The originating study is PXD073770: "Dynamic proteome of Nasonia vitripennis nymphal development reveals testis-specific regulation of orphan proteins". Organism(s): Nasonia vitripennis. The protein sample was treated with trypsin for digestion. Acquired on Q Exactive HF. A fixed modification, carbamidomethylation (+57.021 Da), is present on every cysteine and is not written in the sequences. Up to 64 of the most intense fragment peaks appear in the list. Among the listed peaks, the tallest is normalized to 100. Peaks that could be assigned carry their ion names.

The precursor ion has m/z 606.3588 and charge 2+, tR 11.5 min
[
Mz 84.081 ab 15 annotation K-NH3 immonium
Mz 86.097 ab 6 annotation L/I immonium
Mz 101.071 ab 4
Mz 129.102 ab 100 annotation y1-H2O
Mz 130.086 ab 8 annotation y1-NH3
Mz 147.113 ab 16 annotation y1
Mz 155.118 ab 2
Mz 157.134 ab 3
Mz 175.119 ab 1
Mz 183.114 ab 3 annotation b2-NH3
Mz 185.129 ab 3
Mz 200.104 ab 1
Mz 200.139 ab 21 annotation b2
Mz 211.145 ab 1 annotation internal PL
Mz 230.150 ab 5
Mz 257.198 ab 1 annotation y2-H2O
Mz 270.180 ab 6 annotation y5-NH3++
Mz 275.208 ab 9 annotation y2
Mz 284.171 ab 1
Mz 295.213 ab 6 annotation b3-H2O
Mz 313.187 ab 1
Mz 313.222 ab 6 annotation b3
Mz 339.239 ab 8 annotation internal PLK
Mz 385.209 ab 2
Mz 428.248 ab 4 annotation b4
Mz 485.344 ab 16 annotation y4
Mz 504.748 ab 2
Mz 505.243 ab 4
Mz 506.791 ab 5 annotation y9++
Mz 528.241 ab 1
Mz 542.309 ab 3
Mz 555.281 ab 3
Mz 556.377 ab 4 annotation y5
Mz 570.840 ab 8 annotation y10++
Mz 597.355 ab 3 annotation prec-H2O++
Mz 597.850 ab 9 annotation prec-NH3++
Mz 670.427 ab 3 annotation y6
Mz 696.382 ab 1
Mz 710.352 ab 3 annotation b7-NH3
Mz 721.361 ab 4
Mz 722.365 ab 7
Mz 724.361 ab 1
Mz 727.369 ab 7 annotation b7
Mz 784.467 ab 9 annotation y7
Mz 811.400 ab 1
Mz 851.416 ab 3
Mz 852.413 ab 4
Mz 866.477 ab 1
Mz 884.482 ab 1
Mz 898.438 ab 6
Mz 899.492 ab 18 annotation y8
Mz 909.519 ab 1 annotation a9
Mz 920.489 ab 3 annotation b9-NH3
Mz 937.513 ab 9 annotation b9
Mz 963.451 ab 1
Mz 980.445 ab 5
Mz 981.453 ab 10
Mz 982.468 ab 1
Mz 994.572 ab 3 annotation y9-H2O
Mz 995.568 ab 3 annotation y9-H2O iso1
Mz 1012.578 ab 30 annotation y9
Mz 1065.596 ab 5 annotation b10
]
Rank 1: AKLDNNAPLKK, high, 99%
Modifications: none | Share of listed intensity explained: 81% | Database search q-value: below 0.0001 | From protein: Isocitrate dehydrogenase [NADP] (A0A7M7GAJ9) | Protein positions: 412-422 | Organism: Nasonia vitripennis | Precursor neutral mass: 1210.703 Da | Order not fixed by the main ion series: P8-L9